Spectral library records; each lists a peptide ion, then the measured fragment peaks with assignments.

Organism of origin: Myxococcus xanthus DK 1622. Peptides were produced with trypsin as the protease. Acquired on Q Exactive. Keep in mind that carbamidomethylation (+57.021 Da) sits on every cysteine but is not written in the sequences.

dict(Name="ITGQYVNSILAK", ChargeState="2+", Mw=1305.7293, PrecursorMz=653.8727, msms=[(101.071, 30, "imm. Q"), (110.072, 53), (120.081, 13), (129.102, 36, "y1-H2O"), (130.087, 12, "y1-NH3"), (136.076, 24, "imm. Y"), (142.123, 40), (143.118, 14), (147.113, 24, "y1"), (155.093, 10), (159.077, 15, "internal TG"), (169.061, 12), (171.113, 35), (175.119, 18), (186.088, 31, "internal GQ"), (187.144, 100, "a2"), (197.129, 15, "b2-H2O"), (201.124, 15, "y2-NH3"), (215.139, 71, "b2"), (218.150, 29, "y2"), (254.150, 12, "b3-H2O"), (266.124, 13), (270.182, 10), (274.187, 36), (287.135, 33, "internal TGQ"), (289.187, 15), (331.233, 28, "y3"), (349.151, 10, "internal GQY"), (361.198, 12), (400.221, 11, "b4"), (509.288, 11, "y9-H2O^2"), (531.351, 13, "y5"), (645.395, 39, "y6"), (744.463, 47, "y7"), (852.419, 14), (907.526, 64, "y8"), (965.510, 10), (1036.545, 19), (1092.605, 53, "y10"), (1193.653, 23, "y11")])
Match confidence: 0.99

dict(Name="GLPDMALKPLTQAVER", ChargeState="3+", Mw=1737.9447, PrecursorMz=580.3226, msms=[(120.081, 7), (129.102, 56), (143.118, 42, "a2"), (171.113, 8, "b2"), (175.119, 18, "y1"), (183.149, 8, "internal LP-CO"), (185.092, 19, "internal PD-CO"), (185.165, 22), (203.085, 7, "internal MA"), (211.144, 5, "internal LP"), (213.087, 46, "internal PD"), (213.160, 8), (217.137, 8), (242.186, 12, "internal LK"), (247.075, 9, "internal DM"), (318.112, 23, "internal DMA"), (328.186, 17), (344.127, 17, "internal PDM"), (415.165, 18, "internal PDMA"), (457.259, 12, "y8^2"), (474.267, 14, "y4"), (500.253, 9), (521.306, 15, "y9^2"), (523.621, 14, "y14^3"), (528.249, 8, "internal PDMAL"), (536.283, 13), (602.327, 10, "y5"), (607.320, 21), (613.367, 6, "y11^2"), (678.886, 17, "y12^2"), (703.373, 17, "y6"), (720.403, 17), (735.400, 6), (736.400, 19, "y13^2"), (784.928, 10, "y14^2"), (816.456, 7, "y7"), (833.488, 8), (913.510, 100, "y8"), (948.514, 30), (1041.606, 12, "y9")])
Match confidence: 0.99

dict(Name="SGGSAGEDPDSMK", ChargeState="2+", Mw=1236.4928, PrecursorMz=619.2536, msms=[(102.056, 8, "imm. E"), (110.072, 8), (117.067, 25, "a2"), (129.102, 39, "y1-H2O"), (130.087, 11, "y1-NH3"), (145.061, 61, "b2"), (147.113, 33, "y1"), (159.077, 10, "internal SA"), (183.078, 9), (198.088, 12), (202.082, 41, "b3"), (217.083, 21), (226.083, 12), (244.094, 27), (246.181, 54), (271.105, 22, "b4-H2O"), (289.114, 9, "b4"), (324.132, 8), (327.132, 8), (342.143, 25, "b5-H2O"), (355.163, 31), (356.165, 38), (365.190, 21, "y3"), (373.175, 23), (374.177, 33), (445.253, 22), (446.715, 42), (463.261, 28), (468.233, 8), (519.291, 7), (577.266, 100, "y5"), (578.276, 9), (590.304, 9), (692.296, 21, "y6"), (762.310, 8), (828.421, 10), (878.354, 92, "y8"), (892.433, 8), (949.401, 29, "y9"), (1036.433, 10, "y10")])
Match confidence: 0.99

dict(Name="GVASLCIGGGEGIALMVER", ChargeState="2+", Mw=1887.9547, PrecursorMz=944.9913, msms=[(133.043, 10, "imm. C(cam)"), (136.076, 10), (157.097, 9, "b2"), (171.113, 9, "internal VA"), (173.129, 9, "internal SL-CO"), (175.119, 31, "y1"), (187.144, 4), (201.123, 4, "internal SL"), (226.119, 11), (228.135, 11, "b3"), (240.135, 4), (246.127, 9, "internal LC-CO"), (254.149, 7), (270.146, 4), (274.121, 10, "internal LC"), (294.182, 4), (296.196, 4), (297.155, 10, "b4-H2O"), (304.162, 7, "y2"), (311.135, 4), (315.166, 8, "b4"), (339.203, 12), (361.154, 9, "internal SLC"), (400.256, 4), (403.230, 9, "y3"), (410.239, 12, "b5-H2O"), (479.261, 4), (534.273, 15, "y4"), (570.272, 8, "b6-H2O"), (718.389, 16, "y6"), (773.353, 8), (888.498, 16, "y8"), (1074.556, 13, "y10"), (1131.577, 28, "y11"), (1174.624, 14), (1175.611, 8), (1188.602, 100, "y12"), (1301.693, 33, "y13"), (1461.718, 34, "y14"), (1574.793, 4, "y15")])
Match confidence: 0.90